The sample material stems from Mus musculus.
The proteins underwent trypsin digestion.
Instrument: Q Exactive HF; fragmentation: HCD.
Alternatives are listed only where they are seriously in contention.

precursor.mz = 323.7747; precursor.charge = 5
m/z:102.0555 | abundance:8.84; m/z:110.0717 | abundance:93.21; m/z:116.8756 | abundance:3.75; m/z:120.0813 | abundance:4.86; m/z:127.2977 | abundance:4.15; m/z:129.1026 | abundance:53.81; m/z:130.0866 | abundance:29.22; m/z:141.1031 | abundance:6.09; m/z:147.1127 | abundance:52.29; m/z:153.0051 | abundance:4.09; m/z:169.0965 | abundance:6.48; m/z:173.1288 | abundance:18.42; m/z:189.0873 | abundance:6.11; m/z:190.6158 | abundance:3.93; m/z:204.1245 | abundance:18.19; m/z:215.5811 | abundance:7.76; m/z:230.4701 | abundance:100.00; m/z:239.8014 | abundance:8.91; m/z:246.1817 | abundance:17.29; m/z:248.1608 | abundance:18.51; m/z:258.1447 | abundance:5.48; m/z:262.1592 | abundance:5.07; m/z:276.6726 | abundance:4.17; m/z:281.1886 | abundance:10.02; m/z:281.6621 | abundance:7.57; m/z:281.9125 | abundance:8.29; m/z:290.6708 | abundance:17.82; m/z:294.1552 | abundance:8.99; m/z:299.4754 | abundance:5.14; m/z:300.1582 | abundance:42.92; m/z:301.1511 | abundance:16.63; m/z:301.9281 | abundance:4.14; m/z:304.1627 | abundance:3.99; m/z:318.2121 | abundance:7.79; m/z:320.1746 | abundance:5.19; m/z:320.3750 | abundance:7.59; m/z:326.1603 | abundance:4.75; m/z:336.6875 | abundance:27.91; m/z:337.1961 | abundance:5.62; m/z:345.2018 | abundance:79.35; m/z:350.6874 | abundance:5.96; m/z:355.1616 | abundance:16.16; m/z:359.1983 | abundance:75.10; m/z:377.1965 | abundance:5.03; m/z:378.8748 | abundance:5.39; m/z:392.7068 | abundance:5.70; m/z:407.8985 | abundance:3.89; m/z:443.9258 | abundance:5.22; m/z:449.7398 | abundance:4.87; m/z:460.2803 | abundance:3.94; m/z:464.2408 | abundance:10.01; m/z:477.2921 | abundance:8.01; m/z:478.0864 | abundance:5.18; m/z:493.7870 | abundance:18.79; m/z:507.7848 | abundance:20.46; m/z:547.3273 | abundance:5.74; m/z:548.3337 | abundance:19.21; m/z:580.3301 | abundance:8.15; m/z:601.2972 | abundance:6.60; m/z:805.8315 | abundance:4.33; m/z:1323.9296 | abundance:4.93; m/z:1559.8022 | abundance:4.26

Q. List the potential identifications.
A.
  [-17.0265]-QVRRGHPTVHSETK 0.99

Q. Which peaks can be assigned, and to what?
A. 110.0717: immonium H | 359.1983: b6^2 | 129.1026: y1-18 | 147.1127: y1 | 300.1582: y8^3 | 130.0866: y1-17 | 507.7848: b9^2 | 248.1608: y2 | 290.6708: b5^2 | 301.1511: y5^2 | 464.2408: y4 | 239.8014: b6^3 | 102.0555: immonium E | 580.3301: b5 | 320.3750: precursor-17^5 | 281.6621: b5-18^2 | 601.2972: y5 | 350.6874: y6^2 | 320.1746: precursor-18^5 | 262.1592: b4^2 | 377.1965: y3 | 449.7398: y8^2

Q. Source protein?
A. Disintegrin and metalloproteinase domain-containing protein 11 (Adam11, Q9R1V4), residues 230 to 243.

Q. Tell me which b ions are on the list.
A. b4, b5, b6 and b9.

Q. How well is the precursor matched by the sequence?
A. The error is -0.9 ppm, given a calculated m/z of 323.7750.